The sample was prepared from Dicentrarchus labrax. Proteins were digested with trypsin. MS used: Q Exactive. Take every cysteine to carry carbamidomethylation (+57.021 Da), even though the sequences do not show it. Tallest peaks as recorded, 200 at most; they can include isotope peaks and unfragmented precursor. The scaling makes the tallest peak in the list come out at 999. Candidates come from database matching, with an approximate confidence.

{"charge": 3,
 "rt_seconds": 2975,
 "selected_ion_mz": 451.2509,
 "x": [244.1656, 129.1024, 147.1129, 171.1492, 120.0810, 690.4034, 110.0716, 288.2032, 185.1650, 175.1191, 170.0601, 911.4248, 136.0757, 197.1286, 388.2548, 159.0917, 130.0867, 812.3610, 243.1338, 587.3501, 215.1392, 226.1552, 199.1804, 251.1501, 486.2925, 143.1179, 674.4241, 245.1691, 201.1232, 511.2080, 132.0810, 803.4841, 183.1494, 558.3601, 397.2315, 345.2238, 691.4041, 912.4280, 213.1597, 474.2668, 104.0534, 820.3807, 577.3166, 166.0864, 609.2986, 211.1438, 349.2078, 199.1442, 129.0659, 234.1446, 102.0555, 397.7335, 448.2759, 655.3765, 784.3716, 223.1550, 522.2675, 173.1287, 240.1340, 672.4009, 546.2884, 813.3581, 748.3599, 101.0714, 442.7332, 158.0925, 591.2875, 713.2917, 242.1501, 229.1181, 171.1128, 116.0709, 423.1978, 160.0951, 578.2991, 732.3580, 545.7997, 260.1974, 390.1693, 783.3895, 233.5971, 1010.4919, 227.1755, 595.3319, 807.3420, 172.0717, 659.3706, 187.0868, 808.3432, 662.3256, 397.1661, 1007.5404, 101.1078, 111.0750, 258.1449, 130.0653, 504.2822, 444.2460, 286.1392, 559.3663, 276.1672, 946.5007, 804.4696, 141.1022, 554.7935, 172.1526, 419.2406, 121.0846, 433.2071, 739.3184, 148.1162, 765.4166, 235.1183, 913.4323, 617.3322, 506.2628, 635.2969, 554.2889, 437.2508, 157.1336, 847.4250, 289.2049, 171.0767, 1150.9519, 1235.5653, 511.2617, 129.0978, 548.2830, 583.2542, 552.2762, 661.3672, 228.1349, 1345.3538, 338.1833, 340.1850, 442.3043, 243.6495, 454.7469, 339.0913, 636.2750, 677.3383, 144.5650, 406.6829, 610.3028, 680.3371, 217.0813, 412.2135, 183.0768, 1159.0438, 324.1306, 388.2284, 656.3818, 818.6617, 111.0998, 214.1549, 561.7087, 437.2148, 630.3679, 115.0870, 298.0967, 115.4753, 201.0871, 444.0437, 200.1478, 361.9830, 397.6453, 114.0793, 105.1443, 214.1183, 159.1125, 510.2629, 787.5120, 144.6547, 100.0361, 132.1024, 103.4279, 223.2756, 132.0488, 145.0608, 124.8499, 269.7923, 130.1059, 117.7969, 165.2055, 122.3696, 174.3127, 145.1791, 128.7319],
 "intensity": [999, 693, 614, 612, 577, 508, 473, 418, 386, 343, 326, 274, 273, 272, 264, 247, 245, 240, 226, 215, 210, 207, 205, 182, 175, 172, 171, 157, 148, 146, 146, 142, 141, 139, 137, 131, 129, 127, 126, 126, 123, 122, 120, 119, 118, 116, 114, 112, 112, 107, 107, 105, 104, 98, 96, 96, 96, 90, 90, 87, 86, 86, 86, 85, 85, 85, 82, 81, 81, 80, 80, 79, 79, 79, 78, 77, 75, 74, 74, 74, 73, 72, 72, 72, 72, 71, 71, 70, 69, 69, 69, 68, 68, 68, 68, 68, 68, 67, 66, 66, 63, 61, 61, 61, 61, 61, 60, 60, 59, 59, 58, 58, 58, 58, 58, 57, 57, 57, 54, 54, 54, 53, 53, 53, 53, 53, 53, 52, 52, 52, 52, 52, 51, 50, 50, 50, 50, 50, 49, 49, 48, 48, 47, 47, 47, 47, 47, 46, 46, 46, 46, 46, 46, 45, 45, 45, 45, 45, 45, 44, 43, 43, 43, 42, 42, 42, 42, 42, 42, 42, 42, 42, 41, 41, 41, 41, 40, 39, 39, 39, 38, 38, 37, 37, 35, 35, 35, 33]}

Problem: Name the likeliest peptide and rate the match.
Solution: HLSVDGANGIGALK
Reliability: confident
Alternatives: n/a

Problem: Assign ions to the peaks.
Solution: y1-H2O (129.1024); y1 (147.1129); imm H (110.0716); y4 (388.2548); y1-NH3 (130.0867); b2 (251.1501); y6 (558.3601); b6 (609.2986); y7-NH3 (655.3765); a2 (223.1550); y7 (672.4009); b6-H2O (591.2875); y2 (260.1974); b7-H2O (662.3256); imm K (101.1078); imm H M+1 (111.0750); y6 M+1 (559.3663); b4-H2O (419.2406); y1 M+1 (148.1162); b4 (437.2508); b11 2+ (511.2617); b5 (552.2762); b3 (338.1833); b6 M+1 (610.3028); b7 (680.3371); y7-NH3 M+1 (656.3818); y1-H2O M+1 (130.1059)
Probably mixed in: VLLEVTTK (2+), giving b2 (213.1597); y3 (349.2078); y4 (448.2759); y5 (577.3166); y6 (690.4034); y7 (803.4841)